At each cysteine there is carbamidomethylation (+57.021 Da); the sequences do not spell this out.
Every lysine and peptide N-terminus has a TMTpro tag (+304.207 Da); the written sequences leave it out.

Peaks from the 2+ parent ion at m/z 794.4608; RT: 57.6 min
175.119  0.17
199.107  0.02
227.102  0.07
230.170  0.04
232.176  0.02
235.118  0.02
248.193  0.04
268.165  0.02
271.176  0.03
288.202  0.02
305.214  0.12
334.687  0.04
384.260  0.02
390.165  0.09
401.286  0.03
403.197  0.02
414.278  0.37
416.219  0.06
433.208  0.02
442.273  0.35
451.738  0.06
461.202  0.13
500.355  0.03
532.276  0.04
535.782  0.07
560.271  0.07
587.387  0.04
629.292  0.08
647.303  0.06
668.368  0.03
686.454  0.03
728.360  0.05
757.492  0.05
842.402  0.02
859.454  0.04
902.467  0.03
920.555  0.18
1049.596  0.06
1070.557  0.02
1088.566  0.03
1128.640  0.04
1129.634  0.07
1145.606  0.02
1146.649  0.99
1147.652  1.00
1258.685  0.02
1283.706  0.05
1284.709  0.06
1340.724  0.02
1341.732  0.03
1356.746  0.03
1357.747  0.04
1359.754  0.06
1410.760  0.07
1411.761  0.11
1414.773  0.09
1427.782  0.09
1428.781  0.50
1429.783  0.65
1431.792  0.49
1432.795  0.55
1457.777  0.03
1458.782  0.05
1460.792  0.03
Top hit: HPEYAVSVLLR 99%
Calculated mass: 1586.9105 Da
Precursor error: -2.2 ppm
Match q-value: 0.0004
Protein match: Albumin (ALB, P02769)
Protein positions: 361-371
Taxon: Bos taurus
What each peak is:
175.119 → y1
271.176 → y2-NH3
288.202 → y2
305.214 → whole tag
384.260 → y3-NH3
390.165 → internal PEY
401.286 → y3
414.278 → a1
442.273 → b1
451.738 → b5²⁺
461.202 → internal PEYA
500.355 → y4
535.782 → b7-H2O²⁺
560.271 → internal PEYAV
587.387 → y5
647.303 → internal PEYAVS
668.368 → b3
686.454 → y6
757.492 → y7
902.467 → b5
920.555 → y8
1049.596 → y9
1070.557 → b7-H2O
1088.566 → b7
1128.640 → y10-H2O
1146.649 → y10
1147.652 → y10 isotope

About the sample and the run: The sample was sourced from Homo sapiens. Recorded for this sample: strain: IMR-90; material: lung fibroblast culture supernatant (secretome); method: TMT multiplexed, Orbitrap Fusion Lumos; extract: tryptic peptides. Digest: trypsin.